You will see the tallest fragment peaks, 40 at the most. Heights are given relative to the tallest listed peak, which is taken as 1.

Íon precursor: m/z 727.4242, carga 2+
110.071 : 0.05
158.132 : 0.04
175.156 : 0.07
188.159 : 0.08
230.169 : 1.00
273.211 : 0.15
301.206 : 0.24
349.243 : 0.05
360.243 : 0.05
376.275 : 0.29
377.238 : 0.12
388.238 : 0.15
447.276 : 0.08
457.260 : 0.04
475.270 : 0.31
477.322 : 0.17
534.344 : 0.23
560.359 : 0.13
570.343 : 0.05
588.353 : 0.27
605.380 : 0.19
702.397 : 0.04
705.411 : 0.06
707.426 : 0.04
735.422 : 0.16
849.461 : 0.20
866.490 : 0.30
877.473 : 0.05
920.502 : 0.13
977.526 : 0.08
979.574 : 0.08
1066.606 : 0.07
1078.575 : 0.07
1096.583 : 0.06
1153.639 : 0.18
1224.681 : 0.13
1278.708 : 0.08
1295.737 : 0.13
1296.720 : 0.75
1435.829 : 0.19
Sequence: [+229.1629]-ASSIFNAGTK[+229.1629] [confident]
Modified residues: a TMT 6/10/11-plex tag on the N-terminus and a TMT 6/10/11-plex tag on K10
Monoisotopic mass: 1452.8342 Da
Precursor mass error: -0.3 ppm
Intensity explained: 72%
From protein: Uncharacterized protein (NEMVEDRAFT_v1g204045, A7RYK3)
Residues: 267-276
Measured neutral mass: 1452.834 Da
Order not fixed by the main ion series: none
Fragment assignments: intact tag 230.169, a1 273.211, b1 301.206, a2 360.243, y1 376.275, b2 388.238, a3 447.276, b3-H2O 457.260, b3 475.270, y2 477.322, y3 534.344, a4 560.359, b4-H2O 570.343, b4 588.353, y4 605.380, y5-NH3 702.397, a5 707.426, b5 735.422, b6 849.461, y6 866.490, b7 920.502, b8 977.526, y7 979.574, y8 1066.606, b9 1078.575, y9 1153.639

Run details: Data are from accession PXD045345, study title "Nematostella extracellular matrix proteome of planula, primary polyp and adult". Species of origin: Nematostella vectensis. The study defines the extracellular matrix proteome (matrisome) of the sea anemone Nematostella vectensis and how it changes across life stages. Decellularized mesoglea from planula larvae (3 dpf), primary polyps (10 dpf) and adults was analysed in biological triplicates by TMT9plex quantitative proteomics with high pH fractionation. The peptides come from proteins digested with trypsin. MS used: Q Exactive.